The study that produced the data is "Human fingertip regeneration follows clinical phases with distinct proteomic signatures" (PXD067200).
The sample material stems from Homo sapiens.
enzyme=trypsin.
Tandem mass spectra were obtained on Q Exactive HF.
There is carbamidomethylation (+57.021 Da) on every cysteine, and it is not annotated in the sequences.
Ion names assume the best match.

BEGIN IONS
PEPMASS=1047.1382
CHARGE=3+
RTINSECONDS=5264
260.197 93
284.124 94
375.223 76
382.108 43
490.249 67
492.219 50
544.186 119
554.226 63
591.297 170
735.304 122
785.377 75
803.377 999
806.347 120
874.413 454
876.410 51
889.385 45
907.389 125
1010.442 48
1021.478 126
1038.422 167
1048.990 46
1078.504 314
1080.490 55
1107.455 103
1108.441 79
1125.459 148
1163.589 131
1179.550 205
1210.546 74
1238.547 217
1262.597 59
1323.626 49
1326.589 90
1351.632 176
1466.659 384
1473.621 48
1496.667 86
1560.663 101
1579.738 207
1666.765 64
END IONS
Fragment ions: y(2) +LK (260.197), y(3) +D (375.223), y(4) +D (490.249), y(5) +T (591.297), y(7) +PD (803.377), y(8) +A (874.413), y(9) +F (1021.478), y(10) +G (1078.504), y(11) +T (1179.550), y(12) +M(ox) (1326.589), y(13) +M(ox) (1473.621), y(14) +S (1560.663), b(4) (492.219), b(6) +QD (735.304), b(7) +A (806.347), b(8) +T (907.389), b(9) +M (1038.422), b(10) +S (1125.459), b(11) +I (1238.547), b(12) +L (1351.632), b(13) +D (1466.659), b(14) +I (1579.738), b(15) +S (1666.765), b(8)-H2O (889.385), b(10)-H2O (1107.455), b(10)-NH3 (1108.441), b(10)-H2O^2+ (554.226), a(11) (1210.546), a(12) (1323.626), int APD (284.124), int SM(ox)M(ox) (382.108), int PDTDD (544.186)
Putative IDs:
#1 YRGDQDATMSILDISM(ox)M(ox)TGFAPDTDDLK - 0.99
Theoretical neutral mass: 3138.3832 Da; From protein: Complement C3 (C3, P01024); Taxon: Homo sapiens; Precursor neutral mass: 3138.393 Da